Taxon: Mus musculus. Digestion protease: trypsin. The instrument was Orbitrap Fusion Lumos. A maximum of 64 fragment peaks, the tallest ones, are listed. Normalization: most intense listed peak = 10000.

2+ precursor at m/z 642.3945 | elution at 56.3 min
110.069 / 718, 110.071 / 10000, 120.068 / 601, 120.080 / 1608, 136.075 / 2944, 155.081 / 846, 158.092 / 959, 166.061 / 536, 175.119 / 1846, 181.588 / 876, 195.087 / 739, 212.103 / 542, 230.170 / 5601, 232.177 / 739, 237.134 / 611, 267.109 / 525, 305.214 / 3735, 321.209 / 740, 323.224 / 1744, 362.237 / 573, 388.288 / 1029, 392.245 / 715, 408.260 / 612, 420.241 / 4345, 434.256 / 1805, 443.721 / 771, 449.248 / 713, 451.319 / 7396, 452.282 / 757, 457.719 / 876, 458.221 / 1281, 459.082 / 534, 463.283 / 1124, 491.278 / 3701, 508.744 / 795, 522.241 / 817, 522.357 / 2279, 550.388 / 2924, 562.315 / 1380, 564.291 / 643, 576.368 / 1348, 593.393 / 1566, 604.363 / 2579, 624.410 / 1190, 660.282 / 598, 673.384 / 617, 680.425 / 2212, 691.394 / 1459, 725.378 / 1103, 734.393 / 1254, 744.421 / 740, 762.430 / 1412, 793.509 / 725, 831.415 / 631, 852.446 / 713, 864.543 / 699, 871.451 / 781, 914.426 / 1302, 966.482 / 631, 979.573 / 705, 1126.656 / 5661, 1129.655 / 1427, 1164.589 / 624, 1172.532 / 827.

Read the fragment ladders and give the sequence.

Precursor: m/z 642.3945; charge: 2+; neutral mass: 1282.774 Da.

The y-ion series, read from the C-terminus, with a start of 19.018 (water plus a proton):
y1 451.319: +432.301 = K(+304.21)
y2 522.357: +71.038 = A
y3 593.393: +71.036 = A
y4 680.425: +87.032 = S
y5 793.509: +113.084 = L/I
y6 864.543: +71.034 = A
From the last y ion to the whole peptide (MH+): 419.24 = D with the terminal +304.21

b ladder, read from the N-terminal end, beginning with a proton (1.007):
b1 420.241: +419.234 = D with the terminal +304.21
b2 491.278: +71.037 = A
b3 604.363: +113.085 = L/I
b4 691.394: +87.031 = S
b5 762.430: +71.036 = A
Subtracting water and the last b ion from MH+: 503.34 = maybe A + K(+304.21); order not shown

So the match is (tmtpro)-DALSAAK(tmtpro), and its mass works out to 1282.774 Da. The mass differences alone cannot distinguish L from I.

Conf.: 0.99
Matched peaks:
- 305.214: whole tag
- 392.245: a1
- 420.241: b1
- 451.319: y1
- 463.283: a2
- 491.278: b2
- 522.357: y2
- 576.368: a3
- 593.393: y3
- 604.363: b3
- 673.384: b4-H2O
- 680.425: y4
- 691.394: b4
- 744.421: b5-H2O
- 762.430: b5
- 793.509: y5
- 864.543: y6